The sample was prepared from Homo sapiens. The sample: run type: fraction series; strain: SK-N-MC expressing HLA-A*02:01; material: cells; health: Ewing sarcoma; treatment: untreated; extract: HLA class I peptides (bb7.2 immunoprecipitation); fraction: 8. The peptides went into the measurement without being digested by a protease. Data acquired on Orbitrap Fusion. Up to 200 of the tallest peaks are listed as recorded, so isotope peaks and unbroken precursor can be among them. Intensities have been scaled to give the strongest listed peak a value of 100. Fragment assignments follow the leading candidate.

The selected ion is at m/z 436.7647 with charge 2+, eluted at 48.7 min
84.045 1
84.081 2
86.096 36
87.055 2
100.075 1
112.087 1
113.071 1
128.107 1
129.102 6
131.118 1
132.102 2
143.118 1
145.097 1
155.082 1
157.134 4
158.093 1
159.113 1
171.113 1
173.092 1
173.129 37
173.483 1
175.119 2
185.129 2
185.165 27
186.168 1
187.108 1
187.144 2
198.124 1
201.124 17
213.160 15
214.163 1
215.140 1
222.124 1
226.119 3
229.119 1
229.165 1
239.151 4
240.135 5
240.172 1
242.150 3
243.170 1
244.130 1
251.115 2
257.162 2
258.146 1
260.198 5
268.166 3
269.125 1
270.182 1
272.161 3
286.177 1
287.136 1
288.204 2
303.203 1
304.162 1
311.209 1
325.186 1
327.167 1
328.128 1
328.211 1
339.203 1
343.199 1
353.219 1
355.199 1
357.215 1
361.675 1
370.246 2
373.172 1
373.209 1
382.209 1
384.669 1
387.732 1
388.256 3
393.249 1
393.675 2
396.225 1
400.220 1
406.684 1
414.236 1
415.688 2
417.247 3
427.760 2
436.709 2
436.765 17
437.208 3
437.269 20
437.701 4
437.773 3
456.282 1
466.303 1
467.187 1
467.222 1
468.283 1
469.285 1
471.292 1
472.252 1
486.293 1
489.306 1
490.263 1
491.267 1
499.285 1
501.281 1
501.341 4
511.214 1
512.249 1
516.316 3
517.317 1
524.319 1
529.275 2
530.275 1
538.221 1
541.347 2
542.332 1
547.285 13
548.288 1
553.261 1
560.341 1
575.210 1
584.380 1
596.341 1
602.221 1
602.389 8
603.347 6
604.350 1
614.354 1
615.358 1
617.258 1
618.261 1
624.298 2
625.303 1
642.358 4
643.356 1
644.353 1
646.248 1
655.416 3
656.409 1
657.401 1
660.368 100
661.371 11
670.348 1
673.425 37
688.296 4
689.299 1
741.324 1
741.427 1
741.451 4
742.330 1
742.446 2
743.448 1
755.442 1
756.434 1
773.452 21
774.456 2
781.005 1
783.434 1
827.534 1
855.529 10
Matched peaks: y1 +L (132.102), y2 +R (288.204), y3 +E (417.247), y4 +V (516.316), y5 +S (603.347), y6 +G (660.368), y7 +L (773.452), b2 +VL (213.160), b3 +G (270.182), b4 +S (357.215), b5 +V (456.282), b7 +ER (741.427), y3-NH3 (400.220), y4-NH3 (499.285), y6-H2O (642.358), y7-H2O (755.442), b4-H2O (339.203), a2 (185.165), precursor-H2O++ (427.760), precursor++ (436.765), int LG-CO (143.118), int SV-CO (159.113), int LG (171.113), int SV (187.108), int VE-CO (201.124), int GSV-H2O (226.119), int VE (229.119), int LGS-H2O (240.135), int GSV (244.130), int LGS (258.146), int GSVE (373.172), int SVER (472.252), imm E-H2O (84.045), imm L/I (86.096), imm R-NH3 (112.087), a2 13C (186.168), b2 13C (214.163), y4 13C (517.317), y5 13C (604.350), y6-H2O 13C (643.356), y6-H2O 13C2 (644.353), y6 13C (661.371), y7 13C (774.456)
Proposed sequence: VLGSVERL, 0.99
Monoisotopic mass: 871.5127 Da; Precursor error: +2.4 ppm; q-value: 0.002; Taxon: Homo sapiens; Stretches of unproven order: none